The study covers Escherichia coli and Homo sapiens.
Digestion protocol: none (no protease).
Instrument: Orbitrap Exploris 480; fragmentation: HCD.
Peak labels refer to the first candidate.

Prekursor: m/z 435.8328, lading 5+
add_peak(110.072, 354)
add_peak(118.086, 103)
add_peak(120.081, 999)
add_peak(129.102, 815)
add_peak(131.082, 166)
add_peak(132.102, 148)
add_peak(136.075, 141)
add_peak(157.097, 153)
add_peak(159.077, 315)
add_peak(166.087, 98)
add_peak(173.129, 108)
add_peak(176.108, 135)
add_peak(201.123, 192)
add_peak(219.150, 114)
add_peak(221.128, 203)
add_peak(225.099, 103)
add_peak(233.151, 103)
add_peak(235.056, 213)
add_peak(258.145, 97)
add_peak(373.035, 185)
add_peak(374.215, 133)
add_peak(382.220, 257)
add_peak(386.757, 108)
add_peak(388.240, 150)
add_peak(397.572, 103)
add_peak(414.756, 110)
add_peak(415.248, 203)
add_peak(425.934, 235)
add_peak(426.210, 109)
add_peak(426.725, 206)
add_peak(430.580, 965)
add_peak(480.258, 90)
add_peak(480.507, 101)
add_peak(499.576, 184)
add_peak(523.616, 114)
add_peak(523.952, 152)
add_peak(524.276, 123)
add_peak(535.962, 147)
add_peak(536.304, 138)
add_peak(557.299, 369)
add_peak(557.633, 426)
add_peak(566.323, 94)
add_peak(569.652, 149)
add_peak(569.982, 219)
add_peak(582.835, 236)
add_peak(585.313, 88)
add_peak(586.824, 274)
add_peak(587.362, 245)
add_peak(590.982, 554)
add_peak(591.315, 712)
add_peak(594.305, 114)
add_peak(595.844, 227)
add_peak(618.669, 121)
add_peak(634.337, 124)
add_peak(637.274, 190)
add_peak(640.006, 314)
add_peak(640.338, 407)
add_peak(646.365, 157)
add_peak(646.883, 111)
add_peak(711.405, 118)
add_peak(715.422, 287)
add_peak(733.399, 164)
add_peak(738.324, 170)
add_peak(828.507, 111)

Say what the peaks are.
y1 at 118.086; y6 at 587.362; y7 at 715.422; y8 at 828.507; y8^2 at 414.756; y12^2 at 582.835; y13^2 at 646.883; y14^2 at 711.405; y15^3 at 523.616; y16^3 at 557.299; y17^3 at 590.982; y18^3 at 640.006; b2 at 159.077; b3 at 258.145; a2 at 131.082; imm. H at 110.072; imm. F at 120.081; y15^3 isotope at 523.952; y16^3 isotope at 557.633; y17^3 isotope at 591.315; y18^3 isotope at 640.338

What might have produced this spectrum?
- TGVFTTM[Oxidation]EKAGAHLQGGAKRV: 0.99

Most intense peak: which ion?
The ion at m/z 120.081 is imm. F, corresponding to the immonium ion of phenylalanine.

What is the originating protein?
Glyceraldehyde-3-phosphate dehydrogenase (GAPDH, P04406, Homo sapiens), residues 99 to 119.

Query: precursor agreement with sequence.
The calculated m/z is 435.8326, so the error is +0.5 ppm.

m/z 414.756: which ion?
The identity of the m/z 414.756 peak is y8^2: the last 8 residues (LQGGAKRV), charge 2+.